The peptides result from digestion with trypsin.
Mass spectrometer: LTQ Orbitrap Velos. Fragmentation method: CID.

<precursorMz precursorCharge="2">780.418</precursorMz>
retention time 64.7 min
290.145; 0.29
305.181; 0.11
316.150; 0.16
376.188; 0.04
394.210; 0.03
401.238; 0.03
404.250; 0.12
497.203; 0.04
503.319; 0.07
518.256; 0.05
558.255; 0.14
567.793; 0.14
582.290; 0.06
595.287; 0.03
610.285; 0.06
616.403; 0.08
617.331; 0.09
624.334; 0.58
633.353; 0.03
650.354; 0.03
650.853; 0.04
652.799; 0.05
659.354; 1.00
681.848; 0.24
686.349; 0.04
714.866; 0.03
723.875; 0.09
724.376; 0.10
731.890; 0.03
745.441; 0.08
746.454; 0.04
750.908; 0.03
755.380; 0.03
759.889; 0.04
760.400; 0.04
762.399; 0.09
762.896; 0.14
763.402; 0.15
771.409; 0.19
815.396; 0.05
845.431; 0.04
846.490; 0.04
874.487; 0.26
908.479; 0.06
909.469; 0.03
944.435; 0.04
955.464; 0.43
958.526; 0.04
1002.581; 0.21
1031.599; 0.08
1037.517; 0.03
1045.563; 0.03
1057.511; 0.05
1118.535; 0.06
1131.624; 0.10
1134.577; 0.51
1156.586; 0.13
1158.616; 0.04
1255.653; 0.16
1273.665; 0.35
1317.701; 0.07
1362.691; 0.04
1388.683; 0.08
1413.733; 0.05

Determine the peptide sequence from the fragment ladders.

Precursor m/z 780.418, charge 2+, neutral mass 1558.821 Da.

y series, C-terminal end first, starting from the mass of water plus a proton (19.018):
y? 305.181: +286.163 = an unresolved gap
y? 404.250: +99.069 = V
y? 503.319: +99.069 = V
y? 616.403: +113.084 = L/I
y? 745.441: +129.038 = E
y? 874.487: +129.046 = E
y? 1002.581: +128.094 = K
y? 1131.624: +129.043 = E
y? 1317.701: +186.077 = W
From: last y ion; to: whole peptide (MH+); difference: 242.13 = a gap consistent with E + L/I, or K + N

Start at 1.007 (a proton) and follow the b series from the N-terminus:
b? 558.255: +557.248 = an unresolved gap
b? 686.349: +128.094 = K
b? 815.396: +129.047 = E
b? 944.435: +129.039 = E
b? 1057.511: +113.076 = L/I
b? 1156.586: +99.075 = V
b? 1255.653: +99.067 = V
b? 1413.733: +158.080 = a gap consistent with A + S, or G + T
Last b ion to whole peptide (MH+, less water): 128.09 = K

The steps fix <242.13>WEKEELVV<158.080>K, where a mass stands for residues that they leave open. Any L could be I.

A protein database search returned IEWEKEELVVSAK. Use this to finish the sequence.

The gap of 242.13 is IE, calculated 242.127.
The gap of 158.080 is SA, calculated 158.069.
Total: 1558.824 Da calculated, 1558.821 Da from the precursor.

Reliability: 0.99
Labelled peaks: 305.181 y3, 404.250 y4, 503.319 y5, 616.403 y6, 745.441 y7, 874.487 y8, 1002.581 y9, 1131.624 y10, 1317.701 y11, 659.354 y11(2+), 723.875 y12(2+), 558.255 b4, 686.349 b5, 815.396 b6, 944.435 b7, 1057.511 b8, 1156.586 b9, 1255.653 b10, 1413.733 b12, 650.354 y11-H2O(2+), 714.866 y12-H2O(2+), 771.409 p-H2O(2+), 650.853 y11-H2O(2+) 13C, 724.376 y12(2+) 13C